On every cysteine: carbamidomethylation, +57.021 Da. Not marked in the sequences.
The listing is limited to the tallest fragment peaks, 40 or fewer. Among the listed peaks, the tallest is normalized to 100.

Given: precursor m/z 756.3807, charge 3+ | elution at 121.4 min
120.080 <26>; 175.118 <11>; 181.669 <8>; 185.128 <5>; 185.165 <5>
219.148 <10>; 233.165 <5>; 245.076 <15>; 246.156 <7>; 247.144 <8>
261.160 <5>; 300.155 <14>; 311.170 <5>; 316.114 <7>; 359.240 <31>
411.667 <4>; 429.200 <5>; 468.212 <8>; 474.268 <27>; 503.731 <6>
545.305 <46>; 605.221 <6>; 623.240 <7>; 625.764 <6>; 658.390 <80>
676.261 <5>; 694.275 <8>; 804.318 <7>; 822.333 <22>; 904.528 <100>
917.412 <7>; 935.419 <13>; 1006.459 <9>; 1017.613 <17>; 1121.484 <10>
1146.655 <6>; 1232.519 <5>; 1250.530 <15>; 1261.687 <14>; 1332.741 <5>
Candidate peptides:
- ATSM[Oxidation]SEAQLADEIFVIADLAR 99%
Modified residues: oxidation on M4 | Chemical formula: C97H159N25O35S | Calculated mass: 2266.1151 Da | Error: +2.3 ppm | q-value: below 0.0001 | Protein: ESX-1 secretion-associated protein EspH (espH, O69732) | Neutral mass: 2266.120 Da | Residues whose order the peaks leave open: A1-E6, F14-V15
Fragment assignments:
- y8, 904.528
- y6, 658.390
- y5, 545.305
- y3, 359.240
- y4, 474.268
- imm(F), 120.080
- b8, 822.333
- y9, 1017.613
- b12, 1250.530
- int(DE), 245.076
- int(LAD), 300.155
- y11, 1261.687
- b9, 935.419
- y1, 175.118
- int(FV-CO), 219.148
- b11, 1121.484
- b10, 1006.459
- b7, 694.275
- int(FV), 247.144
- b6, 623.240
- int(ADE), 316.114
- b9-H2O, 917.412
- b8-H2O, 804.318
- y2, 246.156
- y10, 1146.655
- b6-H2O, 605.221
- int(IF), 261.160
- b12-H2O, 1232.519
- b7-H2O, 676.261
- int(LA), 185.128
- int(IF-CO), 233.165
- int(LADE), 429.200

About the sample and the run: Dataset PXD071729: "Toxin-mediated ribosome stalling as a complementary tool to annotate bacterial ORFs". The sample was taken from Mycobacterium tuberculosis H37Rv. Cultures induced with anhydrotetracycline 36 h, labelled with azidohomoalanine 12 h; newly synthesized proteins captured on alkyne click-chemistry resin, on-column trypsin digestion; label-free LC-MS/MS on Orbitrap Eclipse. Proteolytic enzyme: trypsin. Data were collected on Orbitrap Eclipse.